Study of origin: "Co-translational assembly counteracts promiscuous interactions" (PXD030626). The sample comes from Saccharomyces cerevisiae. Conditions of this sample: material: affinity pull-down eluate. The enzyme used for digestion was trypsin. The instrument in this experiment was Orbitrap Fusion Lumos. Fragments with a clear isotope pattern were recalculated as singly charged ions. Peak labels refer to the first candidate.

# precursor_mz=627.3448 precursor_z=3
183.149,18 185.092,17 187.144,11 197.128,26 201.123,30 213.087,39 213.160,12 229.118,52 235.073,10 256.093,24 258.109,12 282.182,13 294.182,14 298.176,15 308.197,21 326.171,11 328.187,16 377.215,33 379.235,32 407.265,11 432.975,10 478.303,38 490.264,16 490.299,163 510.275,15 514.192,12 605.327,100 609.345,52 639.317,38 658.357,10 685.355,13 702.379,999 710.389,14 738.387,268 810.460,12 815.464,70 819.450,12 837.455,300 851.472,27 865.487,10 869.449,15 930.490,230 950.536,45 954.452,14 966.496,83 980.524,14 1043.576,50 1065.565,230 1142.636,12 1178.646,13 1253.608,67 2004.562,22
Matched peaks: 377.215 is y3, 490.299 is y4, 605.327 is y5, 702.379 is y6, 815.464 is y7, 930.490 is y8, 1043.576 is y9, 1142.636 is y10, 197.128 is b2, 294.182 is b3, 407.265 is b4, 478.303 is b5, 609.345 is b6, 738.387 is b7, 837.455 is b8, 950.536 is b9, 1065.565 is b10, 1178.646 is b11, 685.355 is y6-NH3, 819.450 is b8-H2O, 710.389 is a7, 185.092 is int(PD-CO), 201.123 is int(EV-CO), 213.087 is int(PD), 213.160 is int(VI), 229.118 is int(EV), 282.182 is int(PLA), 308.197 is int(PPL), 326.171 is int(DIP), 328.187 is int(VID), 379.235 is int(PPLA), 510.275 is int(PPLAM), 639.317 is int(PPLAME)
Proposed sequence: VPPLAMEVIDIPDITTR [very high]
Chemical formula: C84H142N20O26S | Mass error: +0.0 ppm | Matched intensity: 88% | Backbone bonds with an ion: 13 of 16 | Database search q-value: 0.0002 | From protein: Putative endoplasmic reticulum mannosidase MNL2 (MNL2, Q12205) | Position in protein: 227-243 | Protein's organism: Saccharomyces cerevisiae | Precursor neutral mass: 1879.013 Da | Stretches of unproven order: V1-P2, T15-R17